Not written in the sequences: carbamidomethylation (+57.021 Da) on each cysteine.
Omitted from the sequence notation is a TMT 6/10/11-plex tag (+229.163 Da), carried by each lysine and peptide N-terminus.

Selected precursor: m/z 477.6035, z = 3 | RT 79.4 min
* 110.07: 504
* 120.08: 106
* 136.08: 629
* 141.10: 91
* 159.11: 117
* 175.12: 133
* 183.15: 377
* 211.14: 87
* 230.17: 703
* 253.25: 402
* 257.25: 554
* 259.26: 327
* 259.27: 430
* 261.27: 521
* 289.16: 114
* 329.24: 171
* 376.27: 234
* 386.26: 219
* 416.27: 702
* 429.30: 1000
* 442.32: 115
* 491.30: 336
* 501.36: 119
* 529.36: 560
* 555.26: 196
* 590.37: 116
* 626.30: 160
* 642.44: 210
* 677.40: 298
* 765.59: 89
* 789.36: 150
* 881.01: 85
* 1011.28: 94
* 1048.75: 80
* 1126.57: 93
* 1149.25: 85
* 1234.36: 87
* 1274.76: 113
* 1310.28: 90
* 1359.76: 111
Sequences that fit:
1. VSILYAHENR | 99%
Modified residues: only the fixed ones
Molecular formula: C61[13C]4H104N17[15N]O18
Intensity explained: 41%
Bond coverage: 8 of 9
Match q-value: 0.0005
Neutral mass: 1429.789 Da
Residues the ladder does not order: H7-E8
Fragment annotation: 175.12 y1 | 289.16 y2 | 555.26 y4 | 626.30 y5 | 789.36 y6 | 329.24 b1 | 416.27 b2 | 529.36 b3 | 642.44 b4 | 501.36 a3 | 110.07 immonium H | 136.08 immonium Y | 230.17 cleaved tag

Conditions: Origin (species): Mytilus galloprovincialis. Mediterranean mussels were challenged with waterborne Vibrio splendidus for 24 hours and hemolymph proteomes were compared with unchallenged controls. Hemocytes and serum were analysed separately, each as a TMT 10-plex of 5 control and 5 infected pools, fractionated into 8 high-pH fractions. Conditions of this sample: run type: fraction series; material: hemocytes; tmt mix: 5 control and 5 Vibrio splendidus infected pools; fraction: high pH fraction 6. Digestion: trypsin. Mass spectrometer: LTQ Orbitrap Elite.